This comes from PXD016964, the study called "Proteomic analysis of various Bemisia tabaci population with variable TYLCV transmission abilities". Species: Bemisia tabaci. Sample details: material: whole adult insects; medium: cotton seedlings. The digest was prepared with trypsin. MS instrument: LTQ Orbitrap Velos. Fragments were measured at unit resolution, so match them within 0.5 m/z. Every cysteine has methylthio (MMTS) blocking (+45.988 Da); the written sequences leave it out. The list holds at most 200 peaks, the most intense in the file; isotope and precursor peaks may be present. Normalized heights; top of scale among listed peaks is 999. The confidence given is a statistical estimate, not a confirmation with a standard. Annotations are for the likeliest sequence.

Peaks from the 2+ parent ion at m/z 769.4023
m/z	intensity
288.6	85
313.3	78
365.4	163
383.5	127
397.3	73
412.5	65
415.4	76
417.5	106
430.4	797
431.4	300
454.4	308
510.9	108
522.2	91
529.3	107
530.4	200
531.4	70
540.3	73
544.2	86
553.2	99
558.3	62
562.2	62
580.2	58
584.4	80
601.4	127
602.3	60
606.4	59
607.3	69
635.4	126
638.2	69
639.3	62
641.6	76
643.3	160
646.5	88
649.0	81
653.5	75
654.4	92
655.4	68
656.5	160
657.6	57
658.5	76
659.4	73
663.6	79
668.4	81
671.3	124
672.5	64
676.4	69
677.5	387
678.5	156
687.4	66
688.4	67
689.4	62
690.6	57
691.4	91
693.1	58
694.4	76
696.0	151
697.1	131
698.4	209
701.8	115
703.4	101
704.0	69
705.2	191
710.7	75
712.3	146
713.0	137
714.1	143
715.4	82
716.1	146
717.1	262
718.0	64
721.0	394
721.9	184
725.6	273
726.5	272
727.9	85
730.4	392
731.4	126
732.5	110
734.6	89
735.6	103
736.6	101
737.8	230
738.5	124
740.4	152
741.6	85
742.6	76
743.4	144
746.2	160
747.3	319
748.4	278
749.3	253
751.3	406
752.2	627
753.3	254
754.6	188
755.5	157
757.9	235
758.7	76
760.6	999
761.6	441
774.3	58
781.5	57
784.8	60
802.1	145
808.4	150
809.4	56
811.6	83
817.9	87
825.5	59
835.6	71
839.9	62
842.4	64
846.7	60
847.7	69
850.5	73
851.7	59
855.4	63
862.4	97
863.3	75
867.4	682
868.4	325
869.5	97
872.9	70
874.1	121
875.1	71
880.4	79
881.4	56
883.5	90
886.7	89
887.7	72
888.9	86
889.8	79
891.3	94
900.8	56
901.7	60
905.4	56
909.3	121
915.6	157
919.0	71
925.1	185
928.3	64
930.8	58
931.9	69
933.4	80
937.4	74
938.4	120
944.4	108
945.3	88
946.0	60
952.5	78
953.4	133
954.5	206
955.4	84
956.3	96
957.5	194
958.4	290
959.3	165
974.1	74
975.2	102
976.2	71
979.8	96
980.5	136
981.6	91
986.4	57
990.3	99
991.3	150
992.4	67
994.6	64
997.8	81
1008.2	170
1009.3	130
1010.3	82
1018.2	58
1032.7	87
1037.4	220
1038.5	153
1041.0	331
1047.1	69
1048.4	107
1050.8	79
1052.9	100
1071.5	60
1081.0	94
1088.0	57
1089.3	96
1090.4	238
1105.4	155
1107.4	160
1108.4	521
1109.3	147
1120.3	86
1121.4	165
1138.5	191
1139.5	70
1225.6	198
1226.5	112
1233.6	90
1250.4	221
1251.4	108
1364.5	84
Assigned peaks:
* 530.4 = y4
* 531.4 = y4 M+1
* 540.3 = b7-H2O
* 558.3 = b7
* 584.4 = y5-NH3
* 601.4 = y5
* 602.3 = y5 M+1
* 671.3 = b8
* 677.5 = y13²⁺
* 721.0 = y14²⁺
* 730.4 = y6
* 731.4 = y6 M+1
* 760.6 = parent-H2O²⁺
* 808.4 = b9
* 809.4 = b9 M+1
* 867.4 = y7
* 868.4 = y7 M+1
* 937.4 = b10
* 980.5 = y8
* 981.6 = y8 M+1
* 1138.5 = y10
* 1139.5 = y10 M+1
* 1225.6 = y11
* 1226.5 = y11 M+1
Peptide: PSGASTGIHEALELR
How sure: 99%
Mods: none
Formula: C65H108N20O23
Error: +0.3 ppm
Backbone bonds with an ion: 9 of 14
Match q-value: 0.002
Protein match: Enolase (BEMITA_LOCUS13484, A0A7S5HG60)
Location: 36-50
Organism: Bemisia tabaci
Precursor neutral mass: 1536.790 Da
Residues whose order the peaks leave open: G3-A4, T6-G7, L12-R15